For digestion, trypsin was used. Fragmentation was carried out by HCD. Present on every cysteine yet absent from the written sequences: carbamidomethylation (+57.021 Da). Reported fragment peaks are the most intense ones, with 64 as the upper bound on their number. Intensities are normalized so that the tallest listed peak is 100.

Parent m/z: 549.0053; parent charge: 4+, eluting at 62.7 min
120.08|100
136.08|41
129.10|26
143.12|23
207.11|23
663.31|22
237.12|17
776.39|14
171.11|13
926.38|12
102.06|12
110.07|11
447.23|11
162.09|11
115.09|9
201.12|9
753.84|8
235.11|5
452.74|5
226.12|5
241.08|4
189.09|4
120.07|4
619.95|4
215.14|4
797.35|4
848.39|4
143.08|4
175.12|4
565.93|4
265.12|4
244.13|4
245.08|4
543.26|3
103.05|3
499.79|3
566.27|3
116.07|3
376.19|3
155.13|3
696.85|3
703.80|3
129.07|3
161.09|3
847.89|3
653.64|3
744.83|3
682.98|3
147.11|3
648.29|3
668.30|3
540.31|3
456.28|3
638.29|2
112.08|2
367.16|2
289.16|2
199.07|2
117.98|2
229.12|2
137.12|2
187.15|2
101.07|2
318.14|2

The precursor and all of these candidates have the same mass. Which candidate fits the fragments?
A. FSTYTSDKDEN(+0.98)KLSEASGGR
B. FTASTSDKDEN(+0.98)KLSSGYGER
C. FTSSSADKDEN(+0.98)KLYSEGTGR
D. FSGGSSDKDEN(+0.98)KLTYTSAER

Candidate A, FSTYTSDKDEN(+0.98)KLSEASGGR.

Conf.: high, 98%
Peak assignments: imm. E 102.06 | imm. F 120.08 | imm. Y 136.08 | int. ST-CO 161.09 | y1 175.12 | int. ST 189.09 | int. LS 201.12 | a2 207.11 | b2 235.11 | int. TY-CO 237.12 | int. DK 244.13 | int. DE 245.08 | int. TY 265.12 | y3 289.16 | b3-H2O 318.14 | y4 376.19 | y5 447.23 | y9^2 452.74 | y11-NH3^2 566.27 | y17^3 619.95 | y18^3 653.64 | y7 663.31 | y8 776.39 | y16^2 847.89 | y16^2 iso1 848.39